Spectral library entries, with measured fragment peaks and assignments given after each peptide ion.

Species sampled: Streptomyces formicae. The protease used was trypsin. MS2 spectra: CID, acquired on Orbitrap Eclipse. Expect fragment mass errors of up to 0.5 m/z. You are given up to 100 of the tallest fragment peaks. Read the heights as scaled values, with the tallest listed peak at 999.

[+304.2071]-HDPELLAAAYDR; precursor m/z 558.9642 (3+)
175.0	16	?
199.0	11	?
207.6	11	?
227.1	32	y3^2
279.2	26	b2^2
290.2	12	?
340.1	34	?
342.1	12	?
378.1	30	?
383.2	16	?
384.2	11	?
390.2	12	?
391.3	14	?
391.7	14	?
392.2	454	b4^2
392.7	91	?
418.2	40	?
418.6	22	?
419.1	18	?
425.9	24	?
434.7	139	?
435.2	26	y3-H2O
436.3	18	?
442.3	67	b1
448.3	65	?
448.7	999	b5^2
449.2	234	?
451.3	23	?
453.3	212	y3
454.2	18	y3+i
461.3	18	?
485.3	18	?
491.3	135	?
491.8	47	?
496.2	20	?
498.3	70	?
504.7	33	?
505.3	842	b6^2
505.8	225	?
509.3	49	?
509.8	60	?
510.3	48	?
518.9	49	?
524.1	620	y4
538.0	67	?
540.8	868	b7^2
541.4	256	?
544.8	33	?
549.8	114	?
550.3	46	?
553.0	47	?
569.4	39	?
576.4	300	b8^2
576.9	62	?
595.3	582	y5
596.2	133	y5+i
602.2	11	?
611.3	14	?
611.9	171	b9^2
612.4	51	?
617.3	14	?
619.4	29	?
637.4	17	?
666.3	682	y6
667.3	134	y6+i
686.1	10	?
688.4	11	?
691.3	12	?
692.0	18	?
692.5	31	?
693.2	47	?
698.4	34	?
699.4	13	?
700.7	12	?
750.9	39	b11^2
751.3	24	?
753.2	12	?
757.3	29	?
757.9	23	?
758.3	12	?
758.7	28	?
759.4	43	?
759.9	41	?
760.3	26	?
760.8	21	?
779.4	334	y7
780.4	100	y7+i
783.4	24	b4
817.3	11	?
892.6	117	y8
893.5	39	y8+i
896.5	38	b5
973.4	11	?
1118.6	16	y10
Probability correct: 99%

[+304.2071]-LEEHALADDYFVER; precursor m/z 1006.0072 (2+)
403.3	92	y3
418.2	138	b1
519.4	75	a2
535.1	56	?
547.3	234	b2
548.2	84	b2+i
551.1	75	?
620.5	49	?
648.4	49	a3
648.9	72	?
649.8	62	?
650.3	192	?
676.4	389	b3
677.3	159	b3+i
696.3	59	y5-NH3
713.4	999	y5
714.4	630	?
714.8	57	?
715.2	89	?
715.6	48	?
717.8	51	?
732.1	146	?
785.3	76	?
786.5	121	?
796.4	108	?
805.4	205	?
806.0	92	?
813.5	329	b4
814.4	311	?
828.3	753	y6
829.5	639	?
830.1	60	?
856.4	55	a5
873.3	77	?
884.4	421	b5
885.3	365	?
885.6	59	?
891.8	109	?
919.4	76	?
943.3	115	y7
943.7	48	?
944.4	272	?
953.8	49	?
956.7	54	?
969.5	104	a6
970.8	53	?
972.6	59	?
975.3	79	?
988.7	241	?
997.5	90	b6
1014.4	137	y8
1015.4	183	?
1068.5	129	b7
1069.6	116	?
1111.6	55	?
1127.5	228	y9
1128.5	349	?
1155.9	47	?
1165.8	58	?
1166.6	64	b8-NH3
1183.3	55	?
1183.6	522	b8
1184.6	499	?
1185.1	61	?
1198.5	160	y10
1199.5	304	?
1298.7	498	b9
1299.7	910	?
1300.1	49	?
1335.5	137	?
1335.8	152	?
1336.7	730	?
1341.4	47	?
1384.9	57	?
1432.1	65	?
1447.6	55	y12-NH3
1448.6	58	y12-NH3+i
1462.8	93	?
1465.7	326	?
1576.8	60	y13-NH3
1593.7	141	y13
1594.8	398	?
1595.9	82	?
1707.8	74	b12
1782.8	121	?
1837.9	204	?
1839.8	66	?
1850.9	147	?
1851.8	526	?
1852.8	163	?
1853.1	51	?
1853.8	376	?
1854.8	525	?
1855.2	86	?
1855.9	251	?
1856.3	105	?
1856.8	489	?
1857.6	64	?
1857.9	157	?
1858.4	50	?
Probability correct: 99%

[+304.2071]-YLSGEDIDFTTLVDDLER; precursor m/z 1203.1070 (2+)
417.3	138	y3
440.2	62	a1
468.3	273	b1
532.3	331	y4
581.3	281	b2
647.3	127	y5
668.5	129	b3
725.5	62	b4
746.4	162	y6
854.4	291	b5
859.4	117	y7
910.2	50	?
912.5	47	?
942.3	53	?
956.4	53	?
960.5	150	y8
968.4	85	?
969.5	999	b6
970.5	149	b6+i
971.2	56	?
991.8	46	?
995.8	54	?
1010.5	66	?
1026.6	75	?
1031.2	46	?
1045.1	77	?
1056.4	90	?
1057.9	49	?
1061.6	221	y9
1062.6	129	y9+i
1067.4	52	?
1072.6	61	?
1073.5	57	?
1075.5	48	?
1077.4	75	?
1078.6	54	?
1082.6	384	b7
1083.4	72	b7+i
1088.3	44	?
1089.4	66	?
1099.7	73	?
1142.7	142	?
1149.7	125	?
1150.4	139	?
1151.0	115	?
1154.1	246	?
1157.5	115	?
1162.2	144	?
1162.9	241	?
1164.5	209	?
1167.3	146	?
1167.9	225	?
1168.5	184	?
1170.0	116	?
1172.6	125	?
1176.1	213	?
1179.6	145	b8-H2O
1181.1	224	?
1183.8	182	?
1185.2	528	?
1186.7	137	?
1208.7	478	y10
1209.6	109	y10+i
1246.7	57	?
1296.6	47	?
1319.8	88	?
1323.7	409	y11
1324.6	91	y11+i
1337.5	52	?
1344.6	216	b9
1345.7	71	b9+i
1431.9	56	?
1436.8	817	y12
1437.8	361	y12+i
1438.7	68	?
1445.7	126	b10
1528.7	45	b11-H2O
1546.8	95	b11
1551.7	279	y13
1552.8	101	y13+i
1641.8	83	b12-H2O
1642.8	51	b12-H2O+i
1659.8	114	b12
1680.9	62	y14
1681.7	56	?
1737.7	317	y15
1738.8	111	y15+i
1758.8	207	b13
1759.9	51	b13+i
1806.8	84	y16-H2O
1824.8	487	y16
1825.7	178	y16+i
1855.9	53	b14-H2O
1856.9	69	b14-NH3
1873.9	402	b14
1874.9	144	b14+i
1938.0	334	y17
1938.9	83	y17+i
1988.9	245	b15
1989.5	46	?
Probability correct: 99%

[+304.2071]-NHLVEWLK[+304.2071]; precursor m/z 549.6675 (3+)
231.1	20	?
278.6	50	?
279.1	21	?
305.2	38	?
306.2	21	?
321.1	24	?
335.2	207	b3^2
335.7	37	?
341.0	22	?
346.7	21	?
369.6	20	?
370.7	20	?
375.7	41	?
376.3	27	?
384.7	323	b4^2
385.2	95	?
388.2	66	?
389.2	77	?
394.3	25	?
409.7	36	?
419.3	27	b1
445.3	60	?
449.3	717	b5^2
449.8	171	?
450.3	102	?
451.3	999	y1
452.3	198	y1+i
453.7	27	?
462.3	64	?
466.7	49	?
467.3	31	?
475.7	51	?
476.2	55	?
477.2	49	?
477.7	53	?
488.9	37	?
489.3	96	?
490.3	71	?
499.3	31	?
500.3	98	?
514.6	189	?
520.3	96	?
528.3	349	a2
528.8	88	?
531.4	180	?
533.3	163	b6-H2O^2
540.2	81	?
540.8	190	?
542.3	311	b6^2
542.9	84	?
543.7	112	precursor-H2O^3
556.3	90	b2
564.4	354	y2
573.6	97	?
579.4	161	?
582.9	108	?
584.9	78	?
598.8	361	b7^2
599.3	297	?
624.9	40	?
625.3	22	?
637.4	65	?
647.5	22	?
648.3	22	?
653.9	39	?
654.4	65	?
663.3	61	?
669.4	81	b3
672.8	20	?
680.3	20	?
688.8	26	?
689.4	34	?
689.8	22	?
723.4	35	?
724.4	27	?
729.3	31	?
738.4	29	?
744.3	24	?
745.7	30	?
746.4	59	?
747.0	35	?
750.4	210	y3
751.6	42	y3+i
752.9	91	?
753.3	58	?
768.4	40	b4
788.4	21	?
803.9	29	?
809.5	28	?
813.6	19	?
824.3	22	?
837.4	26	?
838.3	27	?
861.4	22	?
879.5	184	y4
880.5	59	y4+i
897.4	20	b5
978.5	59	y5
979.6	21	y5+i
999.5	21	?
Probability correct: 99%

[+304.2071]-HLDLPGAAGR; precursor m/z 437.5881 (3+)
201.0	11	?
203.1	25	?
207.7	20	?
213.1	17	?
219.1	33	?
220.1	17	?
221.6	33	?
229.1	16	?
264.6	660	y6^2
265.1	85	?
271.1	54	?
271.6	51	?
277.7	14	?
278.2	43	b2^2
303.3	36	y3
314.2	49	?
321.1	81	y7^2
327.7	164	?
328.2	438	?
328.7	127	?
335.3	96	?
335.6	793	b3^2
336.1	166	?
363.3	47	?
363.8	132	?
369.2	30	?
370.4	35	?
374.1	45	y4
377.2	122	?
377.7	987	?
378.3	644	?
383.1	28	?
392.2	999	b4^2
392.8	151	?
402.2	25	?
405.3	41	?
414.0	15	?
414.3	54	?
417.7	48	?
419.2	26	?
419.7	17	?
421.3	18	?
422.2	19	?
426.1	19	?
428.3	131	?
428.7	49	?
429.2	14	?
431.2	209	y5
431.6	121	?
432.0	85	?
442.3	109	b1
451.3	33	?
454.2	23	?
469.8	19	?
501.2	46	?
505.2	16	?
528.2	944	y6
529.2	191	y6+i
540.5	12	?
541.4	52	?
542.3	93	?
543.3	19	?
555.4	19	?
566.3	13	?
566.8	27	?
567.4	12	?
568.2	10	?
568.8	23	b9^2
575.4	16	?
575.8	10	?
581.8	18	?
582.9	11	?
590.2	19	?
590.8	17	?
623.1	11	?
638.3	13	?
639.3	10	?
641.4	102	y7
642.3	25	?
654.3	38	?
655.4	89	?
656.4	28	?
661.3	14	?
662.7	12	?
663.3	40	?
663.8	31	?
670.3	87	b3
671.4	18	b3+i
756.4	70	y8
757.4	26	y8+i
783.4	295	b4
784.4	64	b4+i
Probability correct: 99%

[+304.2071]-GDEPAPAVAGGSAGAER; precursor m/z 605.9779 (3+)
258.1	44	?
304.2	27	y2
320.2	28	?
321.2	70	?
322.3	26	?
327.1	108	?
328.1	25	?
333.2	27	?
339.2	26	?
345.2	205	?
346.1	49	?
352.2	25	?
375.2	57	y3
395.0	32	?
404.2	19	?
411.2	19	?
414.2	22	?
420.2	23	?
432.2	248	y4
433.2	25	y4+i
436.1	21	?
438.1	23	?
439.2	18	?
459.2	18	?
466.1	23	?
471.7	127	?
472.3	54	?
477.3	41	b2
478.2	18	b2+i
485.1	19	?
491.9	38	?
495.0	18	?
495.4	74	?
495.8	24	?
503.3	99	y5
507.3	59	?
521.3	450	b8^2
521.8	437	?
522.3	146	?
553.4	118	?
556.9	934	b9^2
571.1	59	?
584.1	62	?
585.3	225	b10^2
585.9	94	?
587.9	394	?
588.4	337	b3-H2O
589.2	272	?
590.3	106	y6
593.9	82	?
594.3	173	?
594.9	92	?
596.9	279	y14-H2O^2
597.3	134	?
613.7	43	?
614.9	20	?
623.4	26	?
623.9	145	?
628.3	46	?
629.3	24	?
637.3	33	?
647.3	148	y7
648.3	52	?
649.0	29	?
657.3	72	?
657.8	37	?
672.9	49	?
683.3	19	?
683.8	213	b13-H2O^2
684.3	121	?
686.4	49	?
693.0	73	?
704.4	396	y8
705.4	130	y8+i
721.4	91	b14^2
722.0	20	?
722.3	34	?
722.7	32	?
735.5	26	?
735.9	412	?
736.5	999	?
756.4	20	?
756.9	51	?
757.4	50	?
774.4	304	b5
775.4	183	?
776.4	41	?
784.4	21	?
786.9	32	?
821.4	19	?
821.8	18	?
822.4	37	?
822.9	25	?
826.3	32	?
834.9	63	?
835.4	191	?
835.9	79	?
942.5	42	b7
1041.5	18	?
1042.5	26	y12
Probability correct: 99%